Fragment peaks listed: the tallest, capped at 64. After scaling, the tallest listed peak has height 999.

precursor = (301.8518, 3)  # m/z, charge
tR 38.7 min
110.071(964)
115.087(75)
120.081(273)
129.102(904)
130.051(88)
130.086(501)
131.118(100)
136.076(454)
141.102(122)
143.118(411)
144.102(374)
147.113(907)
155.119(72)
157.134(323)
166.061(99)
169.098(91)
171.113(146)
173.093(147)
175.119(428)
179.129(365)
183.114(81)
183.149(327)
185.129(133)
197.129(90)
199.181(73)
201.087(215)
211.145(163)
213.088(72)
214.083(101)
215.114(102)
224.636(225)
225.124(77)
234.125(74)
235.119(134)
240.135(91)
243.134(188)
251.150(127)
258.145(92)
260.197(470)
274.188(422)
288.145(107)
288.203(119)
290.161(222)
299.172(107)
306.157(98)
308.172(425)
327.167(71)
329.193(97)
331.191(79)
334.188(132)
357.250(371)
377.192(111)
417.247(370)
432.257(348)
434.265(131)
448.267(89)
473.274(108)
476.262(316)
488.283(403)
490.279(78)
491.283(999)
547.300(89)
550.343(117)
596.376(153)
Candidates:
1) GIHPAAPLK (prob. 0.99)
Modified residues: none; Formula: C42H70N12O10; Precursor error: -0.2 ppm; Matched intensity: 44%; Bonds covered: 6 of 8; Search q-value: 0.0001; Protein: Pyruvate dehydrogenase E1 component subunit alpha (l(b002), A5JTL8); Position in protein: 382-390; Stretches of unproven order: G1-I2, P4-A5
Marked peaks: [(110.07, "imm(H)"), (129.10, "y1-H2O"), (130.09, "y1-NH3"), (143.12, "a2"), (147.11, "y1"), (171.11, "b2"), (179.13, "y3++"), (240.14, "int(PAA)"), (260.20, "y2"), (290.16, "b3-H2O"), (306.16, "int(HPA)"), (308.17, "b3"), (357.25, "y3"), (377.19, "int(HPAA)"), (448.27, "a5"), (476.26, "b5"), (547.30, "b6"), (596.38, "y6")]

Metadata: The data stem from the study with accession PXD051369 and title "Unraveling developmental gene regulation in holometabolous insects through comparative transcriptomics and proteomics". Sample organism: Bombyx mori. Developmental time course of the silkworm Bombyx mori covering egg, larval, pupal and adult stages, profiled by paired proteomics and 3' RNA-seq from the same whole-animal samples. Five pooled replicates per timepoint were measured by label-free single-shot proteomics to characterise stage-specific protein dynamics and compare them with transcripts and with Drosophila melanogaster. Sample details: material: whole animal; time: egg, freshly laid (white); stage: egg. Proteins were digested with trypsin. Fragmentation was carried out by HCD, with Orbitrap Exploris 480 as the instrument.